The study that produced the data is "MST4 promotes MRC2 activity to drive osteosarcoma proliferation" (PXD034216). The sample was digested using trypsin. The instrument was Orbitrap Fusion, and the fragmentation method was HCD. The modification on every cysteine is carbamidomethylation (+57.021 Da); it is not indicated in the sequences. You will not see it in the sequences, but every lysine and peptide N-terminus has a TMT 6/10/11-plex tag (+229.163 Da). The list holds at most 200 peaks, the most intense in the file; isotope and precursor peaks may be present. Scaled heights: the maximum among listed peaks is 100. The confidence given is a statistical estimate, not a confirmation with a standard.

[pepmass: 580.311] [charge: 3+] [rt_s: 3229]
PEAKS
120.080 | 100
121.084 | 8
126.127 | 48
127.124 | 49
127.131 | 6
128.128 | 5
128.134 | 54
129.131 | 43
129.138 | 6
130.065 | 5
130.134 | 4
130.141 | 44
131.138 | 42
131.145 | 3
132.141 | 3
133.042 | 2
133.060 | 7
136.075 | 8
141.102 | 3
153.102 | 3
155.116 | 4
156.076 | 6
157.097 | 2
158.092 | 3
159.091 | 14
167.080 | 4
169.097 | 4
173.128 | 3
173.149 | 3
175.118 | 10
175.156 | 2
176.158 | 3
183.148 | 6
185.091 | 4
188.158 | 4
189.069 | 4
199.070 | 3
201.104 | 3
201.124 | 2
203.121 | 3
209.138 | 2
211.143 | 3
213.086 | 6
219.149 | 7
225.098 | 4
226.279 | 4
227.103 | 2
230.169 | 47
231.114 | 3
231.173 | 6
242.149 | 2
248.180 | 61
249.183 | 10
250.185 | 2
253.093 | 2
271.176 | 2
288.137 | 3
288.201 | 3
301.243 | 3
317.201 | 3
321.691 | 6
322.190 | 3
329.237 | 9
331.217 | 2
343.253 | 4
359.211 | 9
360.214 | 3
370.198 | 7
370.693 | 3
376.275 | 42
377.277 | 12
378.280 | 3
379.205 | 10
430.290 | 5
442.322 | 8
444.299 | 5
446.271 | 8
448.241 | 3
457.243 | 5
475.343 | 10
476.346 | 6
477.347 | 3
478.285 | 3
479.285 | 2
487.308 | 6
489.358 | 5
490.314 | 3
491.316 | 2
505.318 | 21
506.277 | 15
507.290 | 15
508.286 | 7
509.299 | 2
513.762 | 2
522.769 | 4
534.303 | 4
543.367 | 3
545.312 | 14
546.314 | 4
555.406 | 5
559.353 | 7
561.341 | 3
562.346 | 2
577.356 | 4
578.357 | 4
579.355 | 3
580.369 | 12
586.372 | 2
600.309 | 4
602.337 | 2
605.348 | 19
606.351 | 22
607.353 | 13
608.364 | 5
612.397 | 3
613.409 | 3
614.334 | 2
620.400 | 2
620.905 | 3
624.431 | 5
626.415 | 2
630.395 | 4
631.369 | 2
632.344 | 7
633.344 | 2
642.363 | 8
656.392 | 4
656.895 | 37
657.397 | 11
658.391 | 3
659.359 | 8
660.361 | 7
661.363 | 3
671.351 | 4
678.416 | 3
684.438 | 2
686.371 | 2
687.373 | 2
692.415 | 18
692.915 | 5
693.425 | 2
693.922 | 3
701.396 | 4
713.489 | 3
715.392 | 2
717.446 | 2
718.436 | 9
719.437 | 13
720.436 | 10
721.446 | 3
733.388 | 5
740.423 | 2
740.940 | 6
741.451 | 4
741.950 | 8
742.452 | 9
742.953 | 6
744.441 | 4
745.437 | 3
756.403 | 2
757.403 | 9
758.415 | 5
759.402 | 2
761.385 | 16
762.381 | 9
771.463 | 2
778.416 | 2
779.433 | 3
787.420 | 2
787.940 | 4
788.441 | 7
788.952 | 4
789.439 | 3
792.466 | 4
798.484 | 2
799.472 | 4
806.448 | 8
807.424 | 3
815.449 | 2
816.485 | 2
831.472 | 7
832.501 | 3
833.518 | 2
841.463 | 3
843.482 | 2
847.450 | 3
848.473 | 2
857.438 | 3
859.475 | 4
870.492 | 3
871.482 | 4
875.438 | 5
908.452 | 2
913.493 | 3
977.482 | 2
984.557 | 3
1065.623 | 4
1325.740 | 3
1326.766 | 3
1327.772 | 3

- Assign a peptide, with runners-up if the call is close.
  SIDSEFSNAIASIR (confidence 99%)

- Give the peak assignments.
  {"175.118": "y1+ +R", "288.201": "y2+ +I", "446.271": "y4+ +AS", "559.353": "y5+ +I", "630.395": "y6+ +A", "744.441": "y7+ +N", "831.472": "y8+ +S", "317.201": "b1+ +S", "430.290": "b2+ +I", "545.312": "b3+ +D", "632.344": "b4+ +S", "761.385": "b5+ +E", "908.452": "b6+ +F", "158.092": "y1-NH3+", "271.176": "y2-NH3+", "614.334": "b4-H2O+", "977.482": "b7-H2O+", "733.388": "a5+", "120.080": "immonium F", "230.169": "tag ion", "126.127": "reporter ion", "127.124": "reporter ion", "127.131": "reporter ion", "128.128": "reporter ion", "128.134": "reporter ion", "129.131": "reporter ion", "129.138": "reporter ion", "130.134": "reporter ion", "130.141": "reporter ion", "131.138": "reporter ion", "131.145": "reporter ion", "121.084": "immonium F isotope", "132.141": "reporter ion isotope", "231.173": "tag ion isotope", "546.314": "b3+ isotope", "633.344": "b4+ isotope"}

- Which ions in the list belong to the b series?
  b1, b2, b3, b4, b5 and b6.

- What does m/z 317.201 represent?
  Ion: b1+. m/z: 317.201. Corresponds to the first residue (S), charge 1+.

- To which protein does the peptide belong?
  Delta and Notch-like epidermal growth factor-related receptor (DNER, Q8NFT8), residues 685 to 698.

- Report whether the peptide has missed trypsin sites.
  No missed cleavages.